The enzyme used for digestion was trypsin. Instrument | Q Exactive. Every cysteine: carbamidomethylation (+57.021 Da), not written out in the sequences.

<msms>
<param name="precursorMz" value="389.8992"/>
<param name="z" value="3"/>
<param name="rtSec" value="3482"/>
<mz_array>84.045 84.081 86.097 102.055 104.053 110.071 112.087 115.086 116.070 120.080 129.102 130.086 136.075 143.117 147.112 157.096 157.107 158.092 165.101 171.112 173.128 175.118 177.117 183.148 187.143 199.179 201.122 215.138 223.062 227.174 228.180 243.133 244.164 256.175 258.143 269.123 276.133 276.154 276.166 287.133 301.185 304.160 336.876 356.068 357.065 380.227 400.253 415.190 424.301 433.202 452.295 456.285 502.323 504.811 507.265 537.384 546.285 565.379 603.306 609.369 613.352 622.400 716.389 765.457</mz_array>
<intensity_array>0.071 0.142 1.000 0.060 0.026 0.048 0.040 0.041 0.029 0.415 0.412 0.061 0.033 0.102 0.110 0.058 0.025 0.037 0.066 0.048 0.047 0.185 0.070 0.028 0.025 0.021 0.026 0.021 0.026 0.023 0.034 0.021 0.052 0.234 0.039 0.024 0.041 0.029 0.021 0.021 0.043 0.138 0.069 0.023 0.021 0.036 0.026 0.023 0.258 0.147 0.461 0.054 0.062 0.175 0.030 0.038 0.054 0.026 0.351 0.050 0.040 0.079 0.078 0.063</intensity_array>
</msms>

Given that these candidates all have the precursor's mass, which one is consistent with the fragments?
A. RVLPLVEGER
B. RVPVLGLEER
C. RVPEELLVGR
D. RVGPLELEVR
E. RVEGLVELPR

Answer B: RVPVLGLEER. Looking at matched b and y ions, we get 3 for A, 11 for B, 3 for C, 3 for D and 2 for E.

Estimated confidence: 99%
Labelled peaks:
175.118	y1
304.160	y2
433.202	y3
546.285	y4
603.306	y5
716.389	y6
256.175	b2
177.117	b3 2+
452.295	b4
565.379	b5
622.400	b6
157.107	y1-H2O
158.092	y1-NH3
287.133	y2-NH3
415.190	y3-H2O
120.080	b2-NH3 2+
228.180	a2
424.301	a4
537.384	a5
143.117	int LG-CO
171.112	int LG
215.138	int LE-CO
243.133	int LE
84.045	imm(E-H2O)
86.097	imm(L/I)
102.055	imm(E)
112.087	imm(R-NH3)